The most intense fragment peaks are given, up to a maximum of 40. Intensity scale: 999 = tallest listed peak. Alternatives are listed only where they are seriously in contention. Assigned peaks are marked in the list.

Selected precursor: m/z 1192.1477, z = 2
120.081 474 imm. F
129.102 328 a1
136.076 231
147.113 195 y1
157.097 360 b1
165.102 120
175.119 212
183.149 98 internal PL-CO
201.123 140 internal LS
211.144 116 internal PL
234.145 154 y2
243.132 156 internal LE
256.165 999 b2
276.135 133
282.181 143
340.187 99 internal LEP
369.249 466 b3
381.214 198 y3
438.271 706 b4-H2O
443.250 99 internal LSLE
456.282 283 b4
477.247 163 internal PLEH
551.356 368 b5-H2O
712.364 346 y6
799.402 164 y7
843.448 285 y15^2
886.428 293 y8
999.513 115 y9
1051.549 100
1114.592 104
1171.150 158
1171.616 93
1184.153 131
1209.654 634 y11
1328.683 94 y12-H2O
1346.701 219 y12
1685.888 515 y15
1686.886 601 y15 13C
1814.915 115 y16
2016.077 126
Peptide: [Carbamyl]-LVLSLEPLEHPLISSPSFFSK
Posterior probability: 99%
Also possible: none
Calculated mass: 2382.2835 Da
Precursor error: -1.1 ppm
Matched intensity: 85%
From protein: Telomere-associated protein RIF1 (RIF1, Q5UIP0)
Neutral mass: 2382.281 Da

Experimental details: The material is from Homo sapiens. Sample conditions: run type: fraction series; strain: HEK293; material: cells; dose: 250 µg peptide; fraction: 03. The proteins underwent trypsin digestion. The fragmentation method was HCD.